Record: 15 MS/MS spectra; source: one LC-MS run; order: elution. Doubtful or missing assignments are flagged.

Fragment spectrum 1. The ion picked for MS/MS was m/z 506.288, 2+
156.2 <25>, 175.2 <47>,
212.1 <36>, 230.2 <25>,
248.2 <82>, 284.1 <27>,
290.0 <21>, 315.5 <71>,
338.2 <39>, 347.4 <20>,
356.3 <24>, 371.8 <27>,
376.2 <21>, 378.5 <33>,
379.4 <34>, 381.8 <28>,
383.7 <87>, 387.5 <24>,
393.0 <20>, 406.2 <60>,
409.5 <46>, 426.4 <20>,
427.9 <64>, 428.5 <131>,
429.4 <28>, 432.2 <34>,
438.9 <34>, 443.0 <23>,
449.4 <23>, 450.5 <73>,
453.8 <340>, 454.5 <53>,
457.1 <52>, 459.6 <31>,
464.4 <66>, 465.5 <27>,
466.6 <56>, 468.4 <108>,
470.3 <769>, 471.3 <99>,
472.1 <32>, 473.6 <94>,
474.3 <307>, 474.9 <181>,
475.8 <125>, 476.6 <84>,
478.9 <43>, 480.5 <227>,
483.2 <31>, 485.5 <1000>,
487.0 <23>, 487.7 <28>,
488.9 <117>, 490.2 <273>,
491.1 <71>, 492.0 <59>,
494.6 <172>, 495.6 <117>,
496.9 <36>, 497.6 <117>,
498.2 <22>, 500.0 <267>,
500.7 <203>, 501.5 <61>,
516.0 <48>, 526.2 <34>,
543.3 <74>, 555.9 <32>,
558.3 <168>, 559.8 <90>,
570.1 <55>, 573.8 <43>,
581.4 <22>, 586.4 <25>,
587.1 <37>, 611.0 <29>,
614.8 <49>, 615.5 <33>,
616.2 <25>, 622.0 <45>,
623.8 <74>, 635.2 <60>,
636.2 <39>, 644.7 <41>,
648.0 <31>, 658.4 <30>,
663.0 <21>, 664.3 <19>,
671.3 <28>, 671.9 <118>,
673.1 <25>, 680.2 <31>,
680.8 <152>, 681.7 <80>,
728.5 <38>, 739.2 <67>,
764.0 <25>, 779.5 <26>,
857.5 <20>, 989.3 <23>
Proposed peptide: unassigned

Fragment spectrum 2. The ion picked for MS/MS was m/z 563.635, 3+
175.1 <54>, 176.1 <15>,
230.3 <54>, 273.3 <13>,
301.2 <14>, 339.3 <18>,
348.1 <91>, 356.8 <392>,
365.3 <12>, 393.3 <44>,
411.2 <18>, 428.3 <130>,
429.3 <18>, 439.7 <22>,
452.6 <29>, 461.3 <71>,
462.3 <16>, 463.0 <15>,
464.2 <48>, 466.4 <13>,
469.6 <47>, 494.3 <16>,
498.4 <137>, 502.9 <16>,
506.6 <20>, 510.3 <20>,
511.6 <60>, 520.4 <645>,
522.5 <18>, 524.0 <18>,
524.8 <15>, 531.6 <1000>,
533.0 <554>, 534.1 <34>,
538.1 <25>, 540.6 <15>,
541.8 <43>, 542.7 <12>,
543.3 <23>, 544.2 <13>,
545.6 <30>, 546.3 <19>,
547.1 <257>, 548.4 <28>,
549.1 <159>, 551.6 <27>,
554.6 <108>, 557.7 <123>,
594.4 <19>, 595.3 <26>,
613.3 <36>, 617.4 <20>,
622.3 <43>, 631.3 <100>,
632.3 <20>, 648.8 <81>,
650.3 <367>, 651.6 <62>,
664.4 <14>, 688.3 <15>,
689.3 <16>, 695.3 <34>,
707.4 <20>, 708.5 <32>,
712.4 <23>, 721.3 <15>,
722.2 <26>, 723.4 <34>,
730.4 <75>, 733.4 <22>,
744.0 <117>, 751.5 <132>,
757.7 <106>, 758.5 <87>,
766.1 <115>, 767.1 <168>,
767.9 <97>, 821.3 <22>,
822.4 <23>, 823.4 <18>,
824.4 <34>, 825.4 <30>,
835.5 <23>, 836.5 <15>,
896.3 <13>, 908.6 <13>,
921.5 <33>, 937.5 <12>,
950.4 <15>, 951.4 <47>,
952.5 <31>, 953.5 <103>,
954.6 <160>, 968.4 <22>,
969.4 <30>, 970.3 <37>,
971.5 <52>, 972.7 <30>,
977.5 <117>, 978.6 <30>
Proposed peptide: (tmt)-YAGETPEQRPGVR
Probability: 0.90
Annotation:
- y1+, 175.1
- y6++, 356.8
- b1+, 393.3
- y4+, 428.3
- y4+ M+1, 429.3
- b2+, 464.2
- y9++, 520.4
- parent-H2O+++, 557.7
- y11++, 613.3
- b9++, 631.3
- y12++, 648.8
- b4+, 650.3
- b11++, 708.5
- y6+, 712.4
- b5-H2O+, 733.4
- b5+, 751.5
- b12++, 757.7
- b7+, 977.5
- b7+ M+1, 978.6

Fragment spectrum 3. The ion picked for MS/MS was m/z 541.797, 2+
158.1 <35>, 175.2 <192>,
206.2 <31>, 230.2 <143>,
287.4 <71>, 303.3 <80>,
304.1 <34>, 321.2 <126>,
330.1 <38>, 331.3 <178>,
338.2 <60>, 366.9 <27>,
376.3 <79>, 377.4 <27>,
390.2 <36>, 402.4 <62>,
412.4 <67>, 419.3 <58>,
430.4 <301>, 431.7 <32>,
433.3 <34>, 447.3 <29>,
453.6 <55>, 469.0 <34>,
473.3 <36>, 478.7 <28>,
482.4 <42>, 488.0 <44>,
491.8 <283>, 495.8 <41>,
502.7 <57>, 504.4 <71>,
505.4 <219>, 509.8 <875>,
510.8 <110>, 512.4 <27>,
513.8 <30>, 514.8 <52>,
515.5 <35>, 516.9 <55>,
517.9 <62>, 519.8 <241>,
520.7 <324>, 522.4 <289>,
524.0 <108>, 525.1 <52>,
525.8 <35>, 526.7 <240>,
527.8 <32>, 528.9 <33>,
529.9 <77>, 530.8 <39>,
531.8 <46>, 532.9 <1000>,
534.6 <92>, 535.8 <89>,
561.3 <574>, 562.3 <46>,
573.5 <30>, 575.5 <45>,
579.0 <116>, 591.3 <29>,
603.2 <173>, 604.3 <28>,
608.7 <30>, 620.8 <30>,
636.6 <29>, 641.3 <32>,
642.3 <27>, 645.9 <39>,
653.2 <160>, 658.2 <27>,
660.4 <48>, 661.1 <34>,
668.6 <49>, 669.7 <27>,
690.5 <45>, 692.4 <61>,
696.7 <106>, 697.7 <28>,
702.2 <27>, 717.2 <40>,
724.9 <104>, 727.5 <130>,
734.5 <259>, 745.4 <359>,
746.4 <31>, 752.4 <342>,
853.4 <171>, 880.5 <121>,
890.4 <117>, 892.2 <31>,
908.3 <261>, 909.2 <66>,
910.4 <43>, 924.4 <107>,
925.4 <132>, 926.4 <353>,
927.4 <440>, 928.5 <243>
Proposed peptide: unidentified

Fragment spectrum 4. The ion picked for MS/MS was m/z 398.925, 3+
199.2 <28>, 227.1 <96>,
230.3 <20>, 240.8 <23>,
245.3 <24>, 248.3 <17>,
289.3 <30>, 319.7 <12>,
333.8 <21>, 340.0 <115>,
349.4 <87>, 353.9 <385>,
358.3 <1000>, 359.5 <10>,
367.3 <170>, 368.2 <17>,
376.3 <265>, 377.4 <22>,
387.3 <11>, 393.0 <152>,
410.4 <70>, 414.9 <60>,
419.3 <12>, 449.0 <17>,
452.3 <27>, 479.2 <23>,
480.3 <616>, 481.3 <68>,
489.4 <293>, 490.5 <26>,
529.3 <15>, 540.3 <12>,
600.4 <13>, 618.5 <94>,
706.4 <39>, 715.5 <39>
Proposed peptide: no reliable match

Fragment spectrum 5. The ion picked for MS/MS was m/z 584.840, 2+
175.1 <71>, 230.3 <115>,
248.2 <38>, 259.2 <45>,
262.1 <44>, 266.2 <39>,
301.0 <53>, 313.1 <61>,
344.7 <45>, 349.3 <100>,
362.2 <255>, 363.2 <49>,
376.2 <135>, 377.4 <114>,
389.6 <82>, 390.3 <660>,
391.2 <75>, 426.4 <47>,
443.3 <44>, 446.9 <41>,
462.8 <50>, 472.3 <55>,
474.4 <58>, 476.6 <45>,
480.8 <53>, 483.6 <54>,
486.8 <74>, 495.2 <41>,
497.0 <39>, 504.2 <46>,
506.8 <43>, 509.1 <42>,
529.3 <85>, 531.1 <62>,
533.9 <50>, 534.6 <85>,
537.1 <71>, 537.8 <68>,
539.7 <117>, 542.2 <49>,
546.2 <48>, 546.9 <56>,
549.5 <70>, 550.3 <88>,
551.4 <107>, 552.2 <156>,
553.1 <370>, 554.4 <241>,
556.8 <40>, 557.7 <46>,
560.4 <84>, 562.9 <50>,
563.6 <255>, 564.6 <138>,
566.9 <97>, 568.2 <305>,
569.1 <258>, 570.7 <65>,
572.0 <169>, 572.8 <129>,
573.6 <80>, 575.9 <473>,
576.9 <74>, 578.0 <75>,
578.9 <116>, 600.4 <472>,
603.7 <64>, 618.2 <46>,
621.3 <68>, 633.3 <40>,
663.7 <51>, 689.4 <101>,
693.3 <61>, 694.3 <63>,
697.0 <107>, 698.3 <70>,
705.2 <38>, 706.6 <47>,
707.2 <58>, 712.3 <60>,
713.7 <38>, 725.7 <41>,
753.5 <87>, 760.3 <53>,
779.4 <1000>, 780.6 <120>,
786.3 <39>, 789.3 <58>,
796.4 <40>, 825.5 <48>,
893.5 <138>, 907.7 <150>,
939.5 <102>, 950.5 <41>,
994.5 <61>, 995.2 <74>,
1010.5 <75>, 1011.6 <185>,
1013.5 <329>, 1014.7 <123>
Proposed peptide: (tmt)-C(cam)PLPPVTR
Probability: 0.65
Annotation:
- y1+, 175.1
- a1+, 362.2
- b1+, 390.3
- b1+ M+1, 391.2
- y4+, 472.3
- y5-H2O+, 551.4
- parent-H2O++, 575.9
- b3+, 600.4
- y7+, 779.4
- b6+, 893.5
- b7+, 994.5

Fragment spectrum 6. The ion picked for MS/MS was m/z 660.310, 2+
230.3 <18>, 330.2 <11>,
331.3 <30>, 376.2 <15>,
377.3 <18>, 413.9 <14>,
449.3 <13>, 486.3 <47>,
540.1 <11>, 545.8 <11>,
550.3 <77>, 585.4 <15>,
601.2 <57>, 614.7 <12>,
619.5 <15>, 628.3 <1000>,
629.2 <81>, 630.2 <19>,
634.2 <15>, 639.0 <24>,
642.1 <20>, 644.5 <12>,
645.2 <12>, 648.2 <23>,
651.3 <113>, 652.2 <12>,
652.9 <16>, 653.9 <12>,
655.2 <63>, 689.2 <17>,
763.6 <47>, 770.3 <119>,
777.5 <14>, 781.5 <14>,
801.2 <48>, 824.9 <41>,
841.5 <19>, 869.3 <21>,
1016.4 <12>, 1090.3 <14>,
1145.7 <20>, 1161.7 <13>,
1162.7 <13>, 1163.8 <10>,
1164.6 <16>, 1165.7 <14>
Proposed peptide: (tmt)-FYDDVM(ox)ER
Probability: 0.90
Annotation:
- y4+, 550.3
- y5-NH3+, 648.2
- parent-H2O++, 651.3
- b3+, 655.2
- b4+, 770.3
- b5+, 869.3

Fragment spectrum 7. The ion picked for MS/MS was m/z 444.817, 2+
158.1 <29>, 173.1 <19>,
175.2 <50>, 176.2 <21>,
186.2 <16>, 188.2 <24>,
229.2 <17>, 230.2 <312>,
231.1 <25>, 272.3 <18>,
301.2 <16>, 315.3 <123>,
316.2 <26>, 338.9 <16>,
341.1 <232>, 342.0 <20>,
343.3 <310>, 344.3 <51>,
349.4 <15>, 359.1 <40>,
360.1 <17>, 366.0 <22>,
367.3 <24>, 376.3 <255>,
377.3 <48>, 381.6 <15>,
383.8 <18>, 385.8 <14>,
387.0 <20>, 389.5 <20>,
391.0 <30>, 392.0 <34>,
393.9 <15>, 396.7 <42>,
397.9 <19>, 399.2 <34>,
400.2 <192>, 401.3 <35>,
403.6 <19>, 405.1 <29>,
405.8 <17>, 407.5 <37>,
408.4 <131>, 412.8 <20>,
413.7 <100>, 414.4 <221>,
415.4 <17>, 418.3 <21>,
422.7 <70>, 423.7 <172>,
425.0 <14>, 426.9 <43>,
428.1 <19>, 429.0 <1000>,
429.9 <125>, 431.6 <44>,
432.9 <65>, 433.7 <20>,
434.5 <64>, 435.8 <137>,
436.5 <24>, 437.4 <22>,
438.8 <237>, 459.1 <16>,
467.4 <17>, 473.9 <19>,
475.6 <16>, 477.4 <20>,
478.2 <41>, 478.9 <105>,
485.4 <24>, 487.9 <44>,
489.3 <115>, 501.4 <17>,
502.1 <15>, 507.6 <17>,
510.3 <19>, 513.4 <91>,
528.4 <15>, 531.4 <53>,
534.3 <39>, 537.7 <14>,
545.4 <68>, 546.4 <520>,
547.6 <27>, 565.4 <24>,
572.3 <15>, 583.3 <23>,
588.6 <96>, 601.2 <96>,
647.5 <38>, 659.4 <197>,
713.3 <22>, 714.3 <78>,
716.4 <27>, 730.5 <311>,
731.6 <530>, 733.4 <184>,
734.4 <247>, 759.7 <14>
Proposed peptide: unassigned

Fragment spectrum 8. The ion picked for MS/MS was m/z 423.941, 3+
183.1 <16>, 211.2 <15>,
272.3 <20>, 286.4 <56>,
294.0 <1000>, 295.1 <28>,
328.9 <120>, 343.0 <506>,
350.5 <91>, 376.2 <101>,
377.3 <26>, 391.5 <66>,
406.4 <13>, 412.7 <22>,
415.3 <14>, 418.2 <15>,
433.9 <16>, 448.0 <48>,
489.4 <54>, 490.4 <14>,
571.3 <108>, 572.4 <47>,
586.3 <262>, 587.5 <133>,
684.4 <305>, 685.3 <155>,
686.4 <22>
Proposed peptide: (tmt)-LPM(ox)PPLK(tmt)
Probability: 0.60
Annotation:
- y3++, 294.0
- y1+, 376.2
- y1+ M+1, 377.3
- b5++, 391.5
- b6++, 448.0
- y2+, 489.4
- y2+ M+1, 490.4
- y3+, 586.3
- y3+ M+1, 587.5
- b4+, 684.4
- b4+ M+1, 685.3

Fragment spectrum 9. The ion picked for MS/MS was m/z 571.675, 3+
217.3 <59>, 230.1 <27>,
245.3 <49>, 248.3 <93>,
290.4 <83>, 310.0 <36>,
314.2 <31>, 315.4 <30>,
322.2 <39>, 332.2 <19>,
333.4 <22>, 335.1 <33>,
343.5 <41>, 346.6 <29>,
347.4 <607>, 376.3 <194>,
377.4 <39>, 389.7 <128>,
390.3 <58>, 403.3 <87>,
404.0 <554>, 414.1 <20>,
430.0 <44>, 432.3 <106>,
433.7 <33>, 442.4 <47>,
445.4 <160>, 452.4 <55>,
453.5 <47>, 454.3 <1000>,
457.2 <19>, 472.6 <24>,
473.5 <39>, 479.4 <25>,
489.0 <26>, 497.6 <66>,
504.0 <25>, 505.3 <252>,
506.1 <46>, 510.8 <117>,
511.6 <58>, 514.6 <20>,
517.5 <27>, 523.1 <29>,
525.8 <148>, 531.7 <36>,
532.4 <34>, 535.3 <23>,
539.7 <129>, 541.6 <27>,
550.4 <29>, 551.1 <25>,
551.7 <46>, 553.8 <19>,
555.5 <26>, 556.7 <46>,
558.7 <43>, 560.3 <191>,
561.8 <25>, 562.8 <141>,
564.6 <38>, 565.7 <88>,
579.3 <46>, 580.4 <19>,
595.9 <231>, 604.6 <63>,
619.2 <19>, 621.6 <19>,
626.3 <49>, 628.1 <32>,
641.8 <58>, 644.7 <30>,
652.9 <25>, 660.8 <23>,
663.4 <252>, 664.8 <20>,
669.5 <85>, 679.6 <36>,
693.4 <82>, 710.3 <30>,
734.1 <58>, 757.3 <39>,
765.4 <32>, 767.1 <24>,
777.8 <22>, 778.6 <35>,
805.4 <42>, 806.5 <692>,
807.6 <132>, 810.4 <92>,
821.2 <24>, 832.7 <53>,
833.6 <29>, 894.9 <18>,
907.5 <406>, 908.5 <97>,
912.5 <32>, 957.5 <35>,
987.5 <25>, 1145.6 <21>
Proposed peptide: no confident match

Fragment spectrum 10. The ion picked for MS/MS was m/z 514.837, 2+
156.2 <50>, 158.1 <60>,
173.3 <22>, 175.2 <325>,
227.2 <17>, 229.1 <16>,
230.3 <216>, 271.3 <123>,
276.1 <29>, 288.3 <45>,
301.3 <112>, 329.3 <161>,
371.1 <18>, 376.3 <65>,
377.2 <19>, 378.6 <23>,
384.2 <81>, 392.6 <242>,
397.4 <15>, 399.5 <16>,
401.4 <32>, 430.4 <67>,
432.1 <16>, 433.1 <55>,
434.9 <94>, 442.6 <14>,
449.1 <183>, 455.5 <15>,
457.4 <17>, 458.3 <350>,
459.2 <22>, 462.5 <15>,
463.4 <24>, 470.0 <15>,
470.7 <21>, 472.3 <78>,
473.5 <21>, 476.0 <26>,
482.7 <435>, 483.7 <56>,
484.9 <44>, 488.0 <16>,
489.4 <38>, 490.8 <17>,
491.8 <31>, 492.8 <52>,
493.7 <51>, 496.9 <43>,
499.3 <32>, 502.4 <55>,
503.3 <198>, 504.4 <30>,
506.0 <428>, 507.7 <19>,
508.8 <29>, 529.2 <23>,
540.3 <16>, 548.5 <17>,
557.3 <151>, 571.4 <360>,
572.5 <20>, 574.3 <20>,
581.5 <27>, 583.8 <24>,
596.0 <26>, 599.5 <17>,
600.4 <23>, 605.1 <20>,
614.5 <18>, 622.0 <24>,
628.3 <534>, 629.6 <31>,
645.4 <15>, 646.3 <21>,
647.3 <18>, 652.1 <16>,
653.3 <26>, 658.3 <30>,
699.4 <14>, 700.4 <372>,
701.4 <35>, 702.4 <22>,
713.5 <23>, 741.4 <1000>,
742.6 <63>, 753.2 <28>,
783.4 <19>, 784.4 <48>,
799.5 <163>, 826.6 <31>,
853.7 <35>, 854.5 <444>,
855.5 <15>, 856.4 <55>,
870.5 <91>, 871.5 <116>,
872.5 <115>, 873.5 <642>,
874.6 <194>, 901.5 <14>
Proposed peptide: (tmt)-VEVALLR
Probability: 0.90
Annotation:
- y1-NH3+, 158.1
- y1+, 175.2
- y2+, 288.3
- a1+, 301.3
- b1+, 329.3
- y3-NH3+, 384.2
- y3+, 401.4
- a2+, 430.4
- b2+, 458.3
- b2+ M+1, 459.2
- y4+, 472.3
- parent-H2O++, 506.0
- b3+, 557.3
- y5+, 571.4
- y5+ M+1, 572.5
- b4+, 628.3
- y6+, 700.4
- y6+ M+1, 701.4
- a5+, 713.5
- b5+, 741.4
- a6+, 826.6
- b6+, 854.5
- b6+ M+1, 855.5

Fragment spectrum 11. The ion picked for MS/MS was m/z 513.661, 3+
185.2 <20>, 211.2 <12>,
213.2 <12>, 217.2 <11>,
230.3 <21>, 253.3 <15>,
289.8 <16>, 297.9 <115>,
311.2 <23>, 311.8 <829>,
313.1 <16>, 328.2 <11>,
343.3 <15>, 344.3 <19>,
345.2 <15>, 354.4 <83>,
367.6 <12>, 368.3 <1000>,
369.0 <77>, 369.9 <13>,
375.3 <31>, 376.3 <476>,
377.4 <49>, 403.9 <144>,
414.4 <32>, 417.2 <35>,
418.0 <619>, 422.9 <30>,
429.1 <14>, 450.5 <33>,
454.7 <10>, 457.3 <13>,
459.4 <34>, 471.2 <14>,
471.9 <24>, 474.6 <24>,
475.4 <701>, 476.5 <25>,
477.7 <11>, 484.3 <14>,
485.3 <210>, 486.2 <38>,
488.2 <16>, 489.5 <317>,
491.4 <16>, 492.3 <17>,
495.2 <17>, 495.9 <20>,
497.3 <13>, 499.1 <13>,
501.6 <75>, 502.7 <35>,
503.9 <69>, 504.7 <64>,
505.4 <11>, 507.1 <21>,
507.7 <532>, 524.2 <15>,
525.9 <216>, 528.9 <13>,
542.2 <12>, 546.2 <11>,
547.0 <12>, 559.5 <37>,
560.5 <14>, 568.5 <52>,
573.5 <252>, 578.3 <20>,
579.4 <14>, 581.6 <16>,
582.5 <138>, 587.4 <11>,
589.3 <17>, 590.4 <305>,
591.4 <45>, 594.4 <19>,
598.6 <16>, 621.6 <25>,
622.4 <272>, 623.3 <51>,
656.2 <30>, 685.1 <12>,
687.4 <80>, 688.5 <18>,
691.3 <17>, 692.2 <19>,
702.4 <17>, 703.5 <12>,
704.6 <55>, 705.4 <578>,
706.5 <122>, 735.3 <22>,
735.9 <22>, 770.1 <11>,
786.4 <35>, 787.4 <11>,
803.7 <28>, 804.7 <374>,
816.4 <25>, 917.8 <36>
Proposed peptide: unknown

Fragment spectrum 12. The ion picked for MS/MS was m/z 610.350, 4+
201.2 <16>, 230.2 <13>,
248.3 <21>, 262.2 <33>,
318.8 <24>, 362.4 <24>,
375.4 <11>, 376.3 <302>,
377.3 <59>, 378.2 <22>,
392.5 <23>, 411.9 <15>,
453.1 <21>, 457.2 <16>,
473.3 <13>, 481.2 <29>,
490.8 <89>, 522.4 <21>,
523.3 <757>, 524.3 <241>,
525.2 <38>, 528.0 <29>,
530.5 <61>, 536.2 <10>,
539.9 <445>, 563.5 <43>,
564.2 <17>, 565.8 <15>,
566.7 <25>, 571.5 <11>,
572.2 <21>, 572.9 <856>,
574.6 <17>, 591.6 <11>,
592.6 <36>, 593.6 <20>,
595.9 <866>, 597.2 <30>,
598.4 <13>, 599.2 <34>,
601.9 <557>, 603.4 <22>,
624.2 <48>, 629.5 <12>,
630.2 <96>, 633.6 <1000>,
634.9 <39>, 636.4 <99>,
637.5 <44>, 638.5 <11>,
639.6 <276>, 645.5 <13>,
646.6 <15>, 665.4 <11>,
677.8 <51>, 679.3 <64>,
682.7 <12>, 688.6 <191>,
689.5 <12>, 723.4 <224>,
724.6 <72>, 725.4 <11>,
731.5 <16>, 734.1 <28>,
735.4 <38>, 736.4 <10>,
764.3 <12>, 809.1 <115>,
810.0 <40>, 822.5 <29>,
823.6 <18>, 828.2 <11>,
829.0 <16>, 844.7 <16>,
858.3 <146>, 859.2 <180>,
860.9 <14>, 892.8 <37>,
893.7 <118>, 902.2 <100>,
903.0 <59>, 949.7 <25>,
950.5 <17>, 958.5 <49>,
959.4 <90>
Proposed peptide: no reliable match

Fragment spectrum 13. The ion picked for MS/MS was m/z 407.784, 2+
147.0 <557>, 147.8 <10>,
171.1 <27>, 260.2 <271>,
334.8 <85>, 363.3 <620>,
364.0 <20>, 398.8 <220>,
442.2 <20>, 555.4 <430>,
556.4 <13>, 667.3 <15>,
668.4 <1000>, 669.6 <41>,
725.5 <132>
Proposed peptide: unknown

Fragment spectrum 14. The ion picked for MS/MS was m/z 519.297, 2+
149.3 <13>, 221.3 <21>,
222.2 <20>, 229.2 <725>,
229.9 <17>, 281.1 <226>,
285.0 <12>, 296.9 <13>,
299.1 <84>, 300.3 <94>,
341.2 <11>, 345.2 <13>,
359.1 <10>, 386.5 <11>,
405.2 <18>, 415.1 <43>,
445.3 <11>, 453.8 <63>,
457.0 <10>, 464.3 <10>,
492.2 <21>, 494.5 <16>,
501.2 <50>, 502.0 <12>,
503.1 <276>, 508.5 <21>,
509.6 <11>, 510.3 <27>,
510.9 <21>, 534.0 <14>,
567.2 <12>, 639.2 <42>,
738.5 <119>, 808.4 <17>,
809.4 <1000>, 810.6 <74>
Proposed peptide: unidentified

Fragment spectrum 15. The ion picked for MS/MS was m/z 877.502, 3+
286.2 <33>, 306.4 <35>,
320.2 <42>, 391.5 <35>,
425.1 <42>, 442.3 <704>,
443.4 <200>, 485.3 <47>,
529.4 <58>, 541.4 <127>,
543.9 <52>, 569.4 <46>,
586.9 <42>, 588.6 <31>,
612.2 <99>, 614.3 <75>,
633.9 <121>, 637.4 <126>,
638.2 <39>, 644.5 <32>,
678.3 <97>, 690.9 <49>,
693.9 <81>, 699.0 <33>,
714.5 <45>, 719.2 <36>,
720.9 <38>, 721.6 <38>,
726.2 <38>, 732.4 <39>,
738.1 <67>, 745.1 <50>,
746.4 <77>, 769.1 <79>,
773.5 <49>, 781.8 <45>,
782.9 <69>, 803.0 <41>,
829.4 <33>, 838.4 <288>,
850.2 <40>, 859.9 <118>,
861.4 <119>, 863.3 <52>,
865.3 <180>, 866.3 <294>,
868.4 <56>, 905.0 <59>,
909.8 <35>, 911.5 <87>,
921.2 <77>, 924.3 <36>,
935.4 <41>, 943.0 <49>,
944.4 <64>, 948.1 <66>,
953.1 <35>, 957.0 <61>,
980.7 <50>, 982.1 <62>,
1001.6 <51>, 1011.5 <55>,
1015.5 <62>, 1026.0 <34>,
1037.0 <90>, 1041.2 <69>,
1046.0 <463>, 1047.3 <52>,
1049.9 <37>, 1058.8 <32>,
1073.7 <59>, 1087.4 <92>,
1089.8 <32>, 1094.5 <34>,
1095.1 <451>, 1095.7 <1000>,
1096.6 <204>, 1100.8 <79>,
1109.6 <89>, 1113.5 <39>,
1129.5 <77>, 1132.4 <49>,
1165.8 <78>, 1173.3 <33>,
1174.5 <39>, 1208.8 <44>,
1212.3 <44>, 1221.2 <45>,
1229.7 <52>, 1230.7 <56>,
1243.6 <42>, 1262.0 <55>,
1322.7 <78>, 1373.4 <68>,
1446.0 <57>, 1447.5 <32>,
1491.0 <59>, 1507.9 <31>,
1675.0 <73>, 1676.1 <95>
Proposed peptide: (tmt)-LVAQQVLQYFAALQTDAVPGIR
Probability: 0.30
Annotation:
- y4+ or b2+, 442.3
- a3+, 485.3
- y5+, 541.4
- y6+, 612.2
- b13++, 838.4
- b6+, 868.4
- b17-H2O++ or b17-NH3++, 1037.0
- b17++, 1046.0
- y20++ or b18++, 1095.1
- b8+, 1109.6
- b11+, 1491.0
- b13+, 1675.0

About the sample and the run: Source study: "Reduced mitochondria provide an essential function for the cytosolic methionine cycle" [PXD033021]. Sampled organism(s): Paratrimastix pyriformis. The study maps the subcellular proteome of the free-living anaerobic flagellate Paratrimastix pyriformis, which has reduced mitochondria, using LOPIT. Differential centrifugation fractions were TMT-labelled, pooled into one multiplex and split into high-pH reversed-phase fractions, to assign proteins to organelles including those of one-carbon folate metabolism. Sample conditions: material: cells; tmt channels: differential centrifugation subcellular fractions (LOPIT). Digestion protease: trypsin. MS2 spectra: CID, acquired on Orbitrap Fusion. Fragment tolerance: 0.5 m/z.